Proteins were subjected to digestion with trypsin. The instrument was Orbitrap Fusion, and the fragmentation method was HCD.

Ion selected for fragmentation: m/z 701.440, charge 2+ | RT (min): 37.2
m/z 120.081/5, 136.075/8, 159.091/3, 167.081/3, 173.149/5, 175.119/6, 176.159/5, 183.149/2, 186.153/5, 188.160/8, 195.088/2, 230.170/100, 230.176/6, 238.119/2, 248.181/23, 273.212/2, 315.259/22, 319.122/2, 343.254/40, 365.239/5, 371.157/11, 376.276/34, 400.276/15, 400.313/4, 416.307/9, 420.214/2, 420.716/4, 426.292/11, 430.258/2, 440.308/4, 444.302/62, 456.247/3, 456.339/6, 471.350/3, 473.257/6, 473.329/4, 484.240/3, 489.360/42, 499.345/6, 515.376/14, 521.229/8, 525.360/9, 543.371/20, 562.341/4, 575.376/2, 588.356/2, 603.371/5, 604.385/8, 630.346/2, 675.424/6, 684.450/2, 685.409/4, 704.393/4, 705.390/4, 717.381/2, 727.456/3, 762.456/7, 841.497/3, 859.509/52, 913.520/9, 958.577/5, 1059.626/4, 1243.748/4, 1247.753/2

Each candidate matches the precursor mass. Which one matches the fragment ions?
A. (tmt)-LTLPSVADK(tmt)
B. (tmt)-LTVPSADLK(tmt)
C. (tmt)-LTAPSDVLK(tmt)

B. b and y ion matches: 6 for A, 14 for B and 7 for C.

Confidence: 0.99
Interpreted peaks: intact tag = 230.170, a1 = 315.259, b1 = 343.254, PSAD internal = 371.157, y1 = 376.276, a2 = 416.307, b2-H2O = 426.292, y6 2+ = 430.258, b2 = 444.302, y2-H2O = 471.350, PSADL internal = 484.240, y2 = 489.360, a3 = 515.376, b3-H2O = 525.360, b3 = 543.371, y3 = 604.385, y4 = 675.424, b5 = 727.456, y5 = 762.456, y6-H2O = 841.497, y6 = 859.509, b7 = 913.520, y7 = 958.577, y8 = 1059.626